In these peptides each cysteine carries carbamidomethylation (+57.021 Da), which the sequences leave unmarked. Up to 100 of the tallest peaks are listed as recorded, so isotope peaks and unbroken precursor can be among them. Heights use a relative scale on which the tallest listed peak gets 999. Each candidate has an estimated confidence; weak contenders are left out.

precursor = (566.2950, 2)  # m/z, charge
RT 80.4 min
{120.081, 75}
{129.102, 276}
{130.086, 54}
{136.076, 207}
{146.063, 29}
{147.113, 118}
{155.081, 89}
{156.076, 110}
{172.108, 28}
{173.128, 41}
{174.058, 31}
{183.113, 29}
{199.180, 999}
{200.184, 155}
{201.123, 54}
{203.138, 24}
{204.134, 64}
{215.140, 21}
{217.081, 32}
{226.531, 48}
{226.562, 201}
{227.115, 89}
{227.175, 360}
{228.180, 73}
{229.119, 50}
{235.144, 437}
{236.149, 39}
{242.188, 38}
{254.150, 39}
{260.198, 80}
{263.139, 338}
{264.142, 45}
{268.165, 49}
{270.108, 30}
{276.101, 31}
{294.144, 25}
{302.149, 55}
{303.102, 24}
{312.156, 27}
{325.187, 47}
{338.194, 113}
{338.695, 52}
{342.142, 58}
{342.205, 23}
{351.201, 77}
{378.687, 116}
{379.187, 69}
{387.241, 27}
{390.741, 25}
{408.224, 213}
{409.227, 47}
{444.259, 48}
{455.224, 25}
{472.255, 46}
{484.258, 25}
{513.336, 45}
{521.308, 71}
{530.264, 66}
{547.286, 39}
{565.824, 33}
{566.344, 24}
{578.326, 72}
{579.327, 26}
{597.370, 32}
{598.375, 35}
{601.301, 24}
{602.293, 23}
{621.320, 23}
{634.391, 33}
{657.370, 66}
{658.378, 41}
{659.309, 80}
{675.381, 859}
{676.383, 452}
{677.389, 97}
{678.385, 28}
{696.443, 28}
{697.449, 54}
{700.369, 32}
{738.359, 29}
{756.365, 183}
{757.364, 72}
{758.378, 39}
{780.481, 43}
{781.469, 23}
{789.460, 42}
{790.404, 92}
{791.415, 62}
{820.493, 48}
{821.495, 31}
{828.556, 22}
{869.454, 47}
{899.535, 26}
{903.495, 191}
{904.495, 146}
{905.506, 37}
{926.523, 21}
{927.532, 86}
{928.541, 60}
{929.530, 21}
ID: YVLPGFIDAH
ID confidence: 99%
Modified residues: none; Elemental formula: C55H78N12O14; Monoisotopic mass: 1130.5760 Da; Intensity explained: 25%; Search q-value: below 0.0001; From protein: Amidohydrolase, imidazolonepropionase (Ferpe_0662, H9UB97); Protein's organism: Fervidobacterium pennivorans; Observed mass: 1130.575 Da; Cleavage: one end was not made by the enzyme; Residues the ladder does not order: Y1-V2
Peak annotations: {"120.08": "immonium F", "136.08": "immonium Y", "156.08": "y1", "227.12": "y2", "235.14": "a2", "236.15": "a2 13C", "263.14": "b2", "264.14": "b2 13C", "268.17": "int. LPG", "302.15": "int. PGF", "342.14": "y3", "378.69": "y7++", "379.19": "y7++ 13C", "455.22": "y4", "530.26": "int. PGFID", "601.30": "int. PGFIDA", "602.29": "y5", "659.31": "y6", "738.36": "y7-H2O", "756.37": "y7", "757.36": "y7 13C", "869.45": "y8"}

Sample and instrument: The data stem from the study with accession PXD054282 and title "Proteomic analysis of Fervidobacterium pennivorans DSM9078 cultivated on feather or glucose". The sample was obtained from Fervidobacterium pennivorans DSM 9078. Experimental condition: strain: DSM 9078; genome: CP003260. Cleavage enzyme: trypsin. Data were collected on Orbitrap Exploris 480.